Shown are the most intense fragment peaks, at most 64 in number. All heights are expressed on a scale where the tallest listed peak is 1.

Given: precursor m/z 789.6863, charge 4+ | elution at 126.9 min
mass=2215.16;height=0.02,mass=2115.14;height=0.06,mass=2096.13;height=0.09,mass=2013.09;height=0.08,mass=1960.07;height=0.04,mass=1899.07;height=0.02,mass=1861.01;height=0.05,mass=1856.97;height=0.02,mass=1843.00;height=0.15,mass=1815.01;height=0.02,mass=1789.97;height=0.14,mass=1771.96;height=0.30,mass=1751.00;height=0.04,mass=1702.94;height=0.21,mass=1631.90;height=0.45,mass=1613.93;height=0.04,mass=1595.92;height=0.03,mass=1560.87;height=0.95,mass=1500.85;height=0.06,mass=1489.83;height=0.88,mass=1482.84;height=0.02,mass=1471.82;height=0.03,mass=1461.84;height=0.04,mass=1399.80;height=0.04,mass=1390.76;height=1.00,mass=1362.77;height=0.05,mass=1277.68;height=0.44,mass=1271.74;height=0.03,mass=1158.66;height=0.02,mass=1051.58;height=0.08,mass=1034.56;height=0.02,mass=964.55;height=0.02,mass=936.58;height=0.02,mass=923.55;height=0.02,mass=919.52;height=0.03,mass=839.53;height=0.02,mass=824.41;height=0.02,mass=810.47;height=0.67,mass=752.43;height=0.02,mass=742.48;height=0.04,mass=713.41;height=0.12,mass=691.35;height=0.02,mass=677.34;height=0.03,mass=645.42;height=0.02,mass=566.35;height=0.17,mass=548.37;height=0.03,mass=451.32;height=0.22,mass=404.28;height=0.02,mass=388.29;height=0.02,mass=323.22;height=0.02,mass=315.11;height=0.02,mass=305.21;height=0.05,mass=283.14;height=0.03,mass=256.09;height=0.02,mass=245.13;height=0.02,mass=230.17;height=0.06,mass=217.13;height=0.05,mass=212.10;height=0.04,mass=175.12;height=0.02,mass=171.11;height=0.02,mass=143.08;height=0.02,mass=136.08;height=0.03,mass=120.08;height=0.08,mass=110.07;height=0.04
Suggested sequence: (tmtpro)-RNEFLSPELVAAASAVADSLPFDK(tmtpro) (prob. 0.99)
Modified residues: a TMTpro tag on the N-terminus and a TMTpro tag on K24
Calculated mass: 3154.7160 Da
Share of listed intensity explained: 86%
Bond coverage: 16 of 23
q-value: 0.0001
Protein: Small ribosomal subunit protein mS31 (Mrps31, Q61733)
Protein positions: 136-159
Organism: Mus musculus
Fragment assignments:
| m/z | ion |
|---|---|
| 120.08 | immonium F |
| 143.08 | internal AA |
| 171.11 | internal VA |
| 217.13 | internal PF-CO |
| 245.13 | internal PF |
| 305.21 | intact tag |
| 451.32 | y1 |
| 566.35 | y2 |
| 713.41 | y3 |
| 810.47 | y4 |
| 923.55 | y5 |
| 964.55 | b5 |
| 1034.56 | b6-NH3 |
| 1051.58 | b6 |
| 1277.68 | b8 |
| 1362.77 | a9 |
| 1390.76 | b9 |
| 1461.84 | a10 |
| 1471.82 | b10-H2O |
| 1489.83 | b10 |
| 1560.87 | b11 |
| 1631.90 | b12 |
| 1702.94 | b13 |
| 1771.96 | b14-H2O |
| 1789.97 | b14 |
| 1843.00 | b15-H2O |
| 1861.01 | b15 |
| 1960.07 | b16 |
| 2013.09 | b17-H2O |
| 2215.16 | b19-H2O |

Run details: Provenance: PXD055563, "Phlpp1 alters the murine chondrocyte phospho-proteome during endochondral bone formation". The material is from Mus musculus. Peptides were produced with trypsin as the protease. Spectra from Orbitrap Fusion Lumos.